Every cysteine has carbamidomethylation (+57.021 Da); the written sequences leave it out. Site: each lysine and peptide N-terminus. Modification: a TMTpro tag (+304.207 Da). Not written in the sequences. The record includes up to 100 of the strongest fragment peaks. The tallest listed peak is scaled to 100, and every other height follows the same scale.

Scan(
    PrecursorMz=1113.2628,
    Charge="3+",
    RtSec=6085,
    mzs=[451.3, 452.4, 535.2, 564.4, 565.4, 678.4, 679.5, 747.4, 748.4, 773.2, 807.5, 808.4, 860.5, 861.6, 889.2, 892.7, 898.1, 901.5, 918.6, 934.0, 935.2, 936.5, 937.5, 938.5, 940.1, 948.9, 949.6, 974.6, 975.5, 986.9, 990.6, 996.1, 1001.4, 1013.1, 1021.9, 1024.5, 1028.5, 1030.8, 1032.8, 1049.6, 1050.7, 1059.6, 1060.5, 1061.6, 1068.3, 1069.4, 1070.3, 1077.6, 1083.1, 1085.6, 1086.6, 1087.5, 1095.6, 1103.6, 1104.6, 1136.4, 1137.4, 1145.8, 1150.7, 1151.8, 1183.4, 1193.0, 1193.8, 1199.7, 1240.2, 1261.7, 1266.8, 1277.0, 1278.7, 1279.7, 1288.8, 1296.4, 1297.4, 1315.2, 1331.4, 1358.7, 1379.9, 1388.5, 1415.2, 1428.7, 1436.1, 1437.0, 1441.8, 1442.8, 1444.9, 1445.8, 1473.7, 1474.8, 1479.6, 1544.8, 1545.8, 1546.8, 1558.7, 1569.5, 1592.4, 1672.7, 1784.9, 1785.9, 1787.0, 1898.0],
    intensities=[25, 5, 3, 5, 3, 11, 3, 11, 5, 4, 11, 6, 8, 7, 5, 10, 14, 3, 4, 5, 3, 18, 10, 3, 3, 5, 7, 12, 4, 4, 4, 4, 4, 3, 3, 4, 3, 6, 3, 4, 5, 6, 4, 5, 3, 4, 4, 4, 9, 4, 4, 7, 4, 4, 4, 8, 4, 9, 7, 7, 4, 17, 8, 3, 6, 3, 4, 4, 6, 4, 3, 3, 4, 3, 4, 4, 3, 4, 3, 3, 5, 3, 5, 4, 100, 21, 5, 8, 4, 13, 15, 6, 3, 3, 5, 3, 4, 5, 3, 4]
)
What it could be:
1. DDVILNEPSADAPAALYQTIEENIK (0.99)
Modifications: only the fixed ones; Elemental formula: C135[13C]14H239N31[15N]4O50; Calculated monoisotopic mass: 3336.7586 Da; Precursor mass error: +2.4 ppm; Matched intensity: 36%; Cleavages seen: 18 of 24; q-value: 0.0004; From protein: Integral membrane protein 2B (ITM2B, Q9Y287); Protein positions: 96-120; Protein's organism: Homo sapiens; Measured neutral mass: 3336.767 Da; Order taken from the database: D1-D2, V3-I4, P8-A10, P13-A15
Marked peaks:
- y1, 451.3
- y5, 936.5
- b20-H2O^2, 1193.0
- b12, 1544.8
- b6, 974.6
- y4, 807.5
- y3, 678.4
- b4, 747.4
- b15^2, 892.7
- y5 13C, 937.5
- b19-H2O^2, 1136.4
- b5, 860.5
- y7, 1150.7
- y4 13C, 808.4
- y8, 1278.7
- b11, 1473.7
- y9, 1441.8
- b4 13C, 748.4
- y1 13C, 452.4
- y2, 564.4
- y9 13C, 1442.8
- b6 13C, 975.5
- y6, 1049.6
- y8 13C, 1279.7
- b7, 1103.6
- b10, 1358.7
- y5-H2O, 918.6
- y15^2, 990.6
- b2, 535.2
- y8-NH3, 1261.7
- y3 13C, 679.5
- y21^2, 1296.4

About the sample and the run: Sample from Homo sapiens. Recorded for this sample: material: retina (macular punch inferior to fovea); mixed in multiplex: post-mortem interval 12 h and 18 h, 7 donors; fraction: high pH fraction 23% acetonitrile. Enzyme used for proteolysis: trypsin. Data were collected with CID fragmentation on Orbitrap Eclipse. The fragment scans are low resolution (about ±0.5 m/z).